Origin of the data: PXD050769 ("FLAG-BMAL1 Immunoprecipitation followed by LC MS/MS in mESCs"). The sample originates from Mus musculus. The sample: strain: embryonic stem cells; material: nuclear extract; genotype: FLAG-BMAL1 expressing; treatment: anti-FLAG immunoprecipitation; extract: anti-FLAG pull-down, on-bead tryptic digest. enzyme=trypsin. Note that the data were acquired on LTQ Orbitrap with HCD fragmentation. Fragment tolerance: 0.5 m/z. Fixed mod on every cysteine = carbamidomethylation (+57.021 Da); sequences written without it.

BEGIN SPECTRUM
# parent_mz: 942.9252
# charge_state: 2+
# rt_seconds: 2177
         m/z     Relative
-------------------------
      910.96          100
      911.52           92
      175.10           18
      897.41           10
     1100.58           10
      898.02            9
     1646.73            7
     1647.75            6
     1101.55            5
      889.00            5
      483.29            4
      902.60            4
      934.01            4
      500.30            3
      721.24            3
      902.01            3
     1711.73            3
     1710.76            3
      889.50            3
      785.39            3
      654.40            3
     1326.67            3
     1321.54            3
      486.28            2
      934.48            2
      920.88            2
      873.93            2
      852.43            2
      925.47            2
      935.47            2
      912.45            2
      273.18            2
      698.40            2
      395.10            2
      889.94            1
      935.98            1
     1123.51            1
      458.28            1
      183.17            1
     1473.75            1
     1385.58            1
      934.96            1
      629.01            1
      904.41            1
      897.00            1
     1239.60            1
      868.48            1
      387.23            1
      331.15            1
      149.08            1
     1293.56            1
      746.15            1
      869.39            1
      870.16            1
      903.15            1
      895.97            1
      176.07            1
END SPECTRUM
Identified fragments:
175.10 → y1
395.10 → b3
483.29 → y4-NH3
500.30 → y4
698.40 → y6
934.01 → precursor-H2O^2
1100.58 → y10
1101.55 → y10 13C
1326.67 → y12-NH3
1385.58 → b12
1710.76 → b15
1711.73 → b15 13C
Proposed sequence: M(ox)SCFSRPSMSPTPLDR (confident)
Mods: oxidation on M1
Precursor error: +1.6 ppm
From protein: Serine/arginine repetitive matrix protein 2 (Srrm2, Q8BTI8)
Neutral mass: 1883.836 Da
Order not fixed by the main ion series: M1-C3, F4-R6, P7-S10, P11-T12, P13-D15